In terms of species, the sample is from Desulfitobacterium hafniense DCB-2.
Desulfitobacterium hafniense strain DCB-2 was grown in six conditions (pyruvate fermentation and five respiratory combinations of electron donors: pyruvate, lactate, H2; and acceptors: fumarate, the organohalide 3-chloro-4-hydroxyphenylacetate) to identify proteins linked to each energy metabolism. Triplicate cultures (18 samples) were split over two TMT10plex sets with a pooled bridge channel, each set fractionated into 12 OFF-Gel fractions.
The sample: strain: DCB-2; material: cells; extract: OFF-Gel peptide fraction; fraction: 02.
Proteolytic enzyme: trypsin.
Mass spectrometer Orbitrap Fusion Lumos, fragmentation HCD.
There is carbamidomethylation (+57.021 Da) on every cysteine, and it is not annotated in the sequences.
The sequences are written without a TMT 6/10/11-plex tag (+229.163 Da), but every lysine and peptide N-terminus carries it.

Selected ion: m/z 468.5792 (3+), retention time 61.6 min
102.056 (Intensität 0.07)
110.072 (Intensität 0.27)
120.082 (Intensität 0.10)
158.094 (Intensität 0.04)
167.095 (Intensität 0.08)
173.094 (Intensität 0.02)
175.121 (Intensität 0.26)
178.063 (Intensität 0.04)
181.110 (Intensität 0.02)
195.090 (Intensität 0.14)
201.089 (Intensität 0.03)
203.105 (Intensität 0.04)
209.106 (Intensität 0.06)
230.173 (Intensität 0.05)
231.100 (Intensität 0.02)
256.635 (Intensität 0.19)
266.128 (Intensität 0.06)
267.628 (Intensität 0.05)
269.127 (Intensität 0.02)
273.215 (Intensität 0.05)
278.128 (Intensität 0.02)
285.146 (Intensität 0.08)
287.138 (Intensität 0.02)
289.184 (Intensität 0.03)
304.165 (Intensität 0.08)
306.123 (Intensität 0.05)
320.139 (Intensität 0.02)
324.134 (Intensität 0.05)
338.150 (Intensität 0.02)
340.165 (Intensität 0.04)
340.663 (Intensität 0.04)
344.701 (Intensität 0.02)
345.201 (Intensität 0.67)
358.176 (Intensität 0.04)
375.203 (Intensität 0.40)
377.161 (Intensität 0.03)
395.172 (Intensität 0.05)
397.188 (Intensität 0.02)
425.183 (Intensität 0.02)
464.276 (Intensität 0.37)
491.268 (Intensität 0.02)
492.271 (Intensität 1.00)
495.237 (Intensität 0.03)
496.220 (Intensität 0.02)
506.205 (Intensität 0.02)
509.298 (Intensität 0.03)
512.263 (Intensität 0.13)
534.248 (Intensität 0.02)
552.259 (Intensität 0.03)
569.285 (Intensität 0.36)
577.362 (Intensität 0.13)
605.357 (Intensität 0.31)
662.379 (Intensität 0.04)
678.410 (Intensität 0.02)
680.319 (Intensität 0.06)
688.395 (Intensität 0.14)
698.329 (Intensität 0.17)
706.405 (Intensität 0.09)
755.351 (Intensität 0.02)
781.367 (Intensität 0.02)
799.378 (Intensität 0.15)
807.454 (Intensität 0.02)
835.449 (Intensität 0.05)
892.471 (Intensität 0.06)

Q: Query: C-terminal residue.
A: Arginine, written R.

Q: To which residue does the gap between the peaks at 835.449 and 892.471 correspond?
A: Taking the difference yields 57.022, in agreement with glycine (G), residue mass 57.021.

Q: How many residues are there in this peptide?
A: Number of residues: 10.

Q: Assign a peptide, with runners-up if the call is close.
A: DFITEGHAER
Posterior probability: 0.99
Also possible: n/a

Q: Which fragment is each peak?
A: 102.056 is E immonium; 110.072 is H immonium; 120.082 is F immonium; 158.094 is y1-NH3; 167.095 is internal GH-CO; 173.094 is internal AE-CO; 175.121 is y1; 181.110 is internal HA-CO; 195.090 is internal GH; 201.089 is internal AE; 203.105 is internal TE-CO; 209.106 is internal HA; 230.173 is whole tag; 231.100 is internal TE; 256.635 is y4 2+; 266.128 is internal GHA; 285.146 is y5 2+; 287.138 is y2-NH3; 304.165 is y2; 306.123 is internal EGH-H2O; 320.139 is internal HAE-H2O; 324.134 is internal EGH; 338.150 is internal HAE; 340.663 is y6-H2O 2+; 345.201 is b1; 358.176 is y3-NH3; 375.203 is y3; 395.172 is internal EGHA; 425.183 is internal TEGH; 464.276 is a2; 492.271 is b2; 495.237 is y4-NH3; 512.263 is y4; 552.259 is y5-NH3; 569.285 is y5; 577.362 is a3; 605.357 is b3; 678.410 is a4; 680.319 is y6-H2O; 688.395 is b4-H2O; 698.329 is y6; 706.405 is b4; 781.367 is y7-H2O; 799.378 is y7; 807.454 is a5; 835.449 is b5; 892.471 is b6

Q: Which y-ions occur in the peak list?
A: y1, y2, y3, y4, y5, y6 and y7.